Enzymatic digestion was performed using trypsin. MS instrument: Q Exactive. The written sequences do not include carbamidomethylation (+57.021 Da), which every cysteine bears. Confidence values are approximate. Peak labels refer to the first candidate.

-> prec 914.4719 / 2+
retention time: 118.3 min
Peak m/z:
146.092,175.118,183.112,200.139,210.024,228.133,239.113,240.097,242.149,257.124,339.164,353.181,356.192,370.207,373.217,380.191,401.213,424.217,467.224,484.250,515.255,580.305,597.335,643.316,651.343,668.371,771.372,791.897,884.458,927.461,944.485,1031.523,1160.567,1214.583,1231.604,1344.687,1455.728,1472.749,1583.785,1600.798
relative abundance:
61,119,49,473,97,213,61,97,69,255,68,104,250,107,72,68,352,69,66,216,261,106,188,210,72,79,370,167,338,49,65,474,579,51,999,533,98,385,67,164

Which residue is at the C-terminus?
Residue: arginine (R).

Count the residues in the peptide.
15 residues.

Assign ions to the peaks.
y1: 175.118
y3: 401.213
y4: 515.255
y5: 643.316
y6: 771.372
y7: 884.458
y8: 1031.523
y9: 1160.567
y10: 1231.604
y11: 1344.687
y12: 1472.749
y13: 1600.798
b2: 228.133
b3: 356.192
b4: 484.250
b5: 597.335
b6: 668.371
b8: 944.485
y10-NH3: 1214.583
y12-NH3: 1455.728
y13-NH3: 1583.785
y13-H2O^2: 791.897
b3-NH3: 339.164
b4-NH3: 467.224
b5-NH3: 580.305
b6-NH3: 651.343
b8-NH3: 927.461
a2: 200.139
IQ internal: 242.149
QQ internal: 257.124
IQQ internal: 370.207

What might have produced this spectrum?
NIQQLAEFLQQNPER
P(correct): 0.99

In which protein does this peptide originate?
Lipotoxon F, LptF (lptF, Q9HXU8), residues 160 to 174.

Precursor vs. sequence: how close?
Against the calculated m/z of 914.4710, the error is +0.9 ppm.